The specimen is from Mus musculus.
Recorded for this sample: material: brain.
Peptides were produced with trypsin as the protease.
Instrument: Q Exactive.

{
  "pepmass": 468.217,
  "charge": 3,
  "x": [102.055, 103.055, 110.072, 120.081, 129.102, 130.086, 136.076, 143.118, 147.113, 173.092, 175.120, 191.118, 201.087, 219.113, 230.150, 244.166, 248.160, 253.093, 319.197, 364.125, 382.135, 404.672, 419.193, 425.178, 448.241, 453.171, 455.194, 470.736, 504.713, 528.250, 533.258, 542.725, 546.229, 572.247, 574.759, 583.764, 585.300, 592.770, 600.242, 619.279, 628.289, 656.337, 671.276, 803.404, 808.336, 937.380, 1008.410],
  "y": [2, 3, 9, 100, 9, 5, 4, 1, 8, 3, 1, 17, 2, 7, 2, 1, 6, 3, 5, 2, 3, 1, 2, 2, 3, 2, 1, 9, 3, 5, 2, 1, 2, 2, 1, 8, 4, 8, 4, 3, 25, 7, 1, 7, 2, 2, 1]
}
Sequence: FAEDHFAHEATK
Estimated probability: 0.99
PTMs: none; Elemental formula: C63H87N17O20; Calculated monoisotopic mass: 1401.6313 Da; Species: Mus musculus; Order taken from the database: none
Assignments:
imm. E	102.055
imm. H	110.072
imm. F	120.081
y1-H2O	129.102
y1-NH3	130.086
y1	147.113
internal AT	173.092
a2	191.118
internal AE	201.087
b2	219.113
y2-H2O	230.150
y2	248.160
internal DH	253.093
y3	319.197
internal EDH-H2O	364.125
internal EDH	382.135
y11^3	419.193
y4	448.241
internal AEDH	453.171
y8^2	470.736
y9^2	528.250
b9^2	542.725
a5	572.247
y10-H2O^2	583.764
y5	585.300
y10^2	592.770
b5	600.242
y11-H2O^2	619.279
y11^2	628.289
y6	656.337
y7	803.404